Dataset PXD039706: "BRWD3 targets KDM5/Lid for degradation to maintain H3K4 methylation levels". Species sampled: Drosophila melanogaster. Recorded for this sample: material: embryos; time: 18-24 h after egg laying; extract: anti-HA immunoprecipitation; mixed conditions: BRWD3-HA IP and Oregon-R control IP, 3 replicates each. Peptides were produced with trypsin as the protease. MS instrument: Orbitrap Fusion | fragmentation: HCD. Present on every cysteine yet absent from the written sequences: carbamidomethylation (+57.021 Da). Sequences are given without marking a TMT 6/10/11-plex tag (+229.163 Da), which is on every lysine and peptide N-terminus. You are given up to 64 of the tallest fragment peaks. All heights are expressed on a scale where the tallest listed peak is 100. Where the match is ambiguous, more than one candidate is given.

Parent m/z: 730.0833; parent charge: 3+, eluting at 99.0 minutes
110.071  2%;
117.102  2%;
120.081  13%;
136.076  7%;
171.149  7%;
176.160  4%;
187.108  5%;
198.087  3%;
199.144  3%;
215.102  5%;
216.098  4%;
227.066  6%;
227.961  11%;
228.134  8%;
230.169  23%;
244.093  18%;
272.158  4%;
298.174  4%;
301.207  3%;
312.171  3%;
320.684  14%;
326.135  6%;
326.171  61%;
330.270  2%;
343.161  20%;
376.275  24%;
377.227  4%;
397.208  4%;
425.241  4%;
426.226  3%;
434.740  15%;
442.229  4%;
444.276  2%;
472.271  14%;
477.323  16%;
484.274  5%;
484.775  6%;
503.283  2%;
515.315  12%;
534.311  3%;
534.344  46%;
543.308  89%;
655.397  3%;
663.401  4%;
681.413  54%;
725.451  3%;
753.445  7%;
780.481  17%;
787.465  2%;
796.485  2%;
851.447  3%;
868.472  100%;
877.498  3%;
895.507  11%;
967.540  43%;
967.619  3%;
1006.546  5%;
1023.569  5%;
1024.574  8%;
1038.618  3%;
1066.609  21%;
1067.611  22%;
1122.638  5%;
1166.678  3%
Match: AGNAPLDVVVQDVFGTK [0.99]
Mods: only the fixed ones; Calculated monoisotopic mass: 2187.2305 Da; Precursor mass error: -1.1 ppm; Matched intensity: 84%; Backbone bonds with an ion: 14 of 16; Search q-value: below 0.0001; Protein's organism: Drosophila melanogaster; Measured neutral mass: 2187.228 Da; Order not shown by the fragments: G2-N3, P5-L6
Annotated peaks:
* 376.275 = y1
* 477.323 = y2
* 534.344 = y3
* 681.413 = y4
* 780.481 = y5
* 895.507 = y6
* 1023.569 = y7
* 1122.638 = y8
* 301.207 = b1
* 472.271 = b3
* 543.308 = b4
* 753.445 = b6
* 868.472 = b7
* 967.540 = b8
* 1066.609 = b9
* 663.401 = y4-H2O
* 877.498 = y6-H2O
* 1006.546 = y7-NH3
* 503.283 = y7-H2O++
* 851.447 = b7-NH3
* 444.276 = a3
* 515.315 = a4
* 725.451 = a6
* 1038.618 = a9
* 171.149 = VV-CO internal
* 187.108 = DV-CO internal
* 199.144 = VV internal
* 215.102 = DV internal
* 216.098 = QD-CO internal
* 228.134 = VQ internal
* 244.093 = QD internal
* 326.171 = PLD internal
* 343.161 = VQD internal
* 397.208 = APLD internal
* 425.241 = PLDV internal
* 442.229 = VVQD internal
* 120.081 = immonium F
* 230.169 = whole tag
* 1067.611 = b9 isotope